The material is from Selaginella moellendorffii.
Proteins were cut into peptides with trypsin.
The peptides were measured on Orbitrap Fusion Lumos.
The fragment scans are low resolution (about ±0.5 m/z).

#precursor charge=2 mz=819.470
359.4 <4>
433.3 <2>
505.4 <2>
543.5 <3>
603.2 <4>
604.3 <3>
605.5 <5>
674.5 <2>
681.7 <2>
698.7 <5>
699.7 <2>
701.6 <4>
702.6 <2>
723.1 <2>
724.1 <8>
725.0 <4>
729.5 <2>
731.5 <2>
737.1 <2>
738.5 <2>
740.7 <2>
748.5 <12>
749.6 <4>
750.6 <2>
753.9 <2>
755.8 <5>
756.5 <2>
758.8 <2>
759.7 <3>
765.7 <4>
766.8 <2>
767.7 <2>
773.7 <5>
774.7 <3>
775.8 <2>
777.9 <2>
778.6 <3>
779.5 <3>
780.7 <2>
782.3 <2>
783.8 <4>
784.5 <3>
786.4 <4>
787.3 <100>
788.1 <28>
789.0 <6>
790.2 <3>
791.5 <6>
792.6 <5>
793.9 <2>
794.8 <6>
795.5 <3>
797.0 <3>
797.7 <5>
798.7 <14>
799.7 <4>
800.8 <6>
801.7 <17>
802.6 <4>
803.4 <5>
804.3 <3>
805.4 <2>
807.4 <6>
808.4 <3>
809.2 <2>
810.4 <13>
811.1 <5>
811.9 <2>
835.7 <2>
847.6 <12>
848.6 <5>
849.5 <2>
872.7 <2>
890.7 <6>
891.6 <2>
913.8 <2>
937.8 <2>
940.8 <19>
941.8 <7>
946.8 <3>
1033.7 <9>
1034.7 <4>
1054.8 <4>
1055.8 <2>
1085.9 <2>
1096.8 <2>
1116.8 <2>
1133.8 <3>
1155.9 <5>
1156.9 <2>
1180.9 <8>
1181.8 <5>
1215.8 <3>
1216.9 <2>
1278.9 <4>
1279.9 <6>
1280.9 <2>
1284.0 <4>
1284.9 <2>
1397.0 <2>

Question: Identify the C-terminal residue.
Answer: Arginine (R).

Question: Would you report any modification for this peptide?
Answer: No, nothing to report.

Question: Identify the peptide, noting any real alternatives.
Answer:
* KIIGATNPAASAPGTIR - very strong

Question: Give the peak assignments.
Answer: y5 543.5, b7-NH3 681.7, b7 698.7, b7 iso1 699.7, y7 701.6, b8-NH3 778.6, p-H2O++ 810.4, b10 937.8, y10 940.8, y10 iso1 941.8, y11 1054.8, y11 iso1 1055.8, y12 1155.9, y12 iso1 1156.9, y14 1284.0, y14 iso1 1284.9, y15 1397.0

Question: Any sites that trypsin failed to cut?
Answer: Missed cleavage count: 1; located after K1.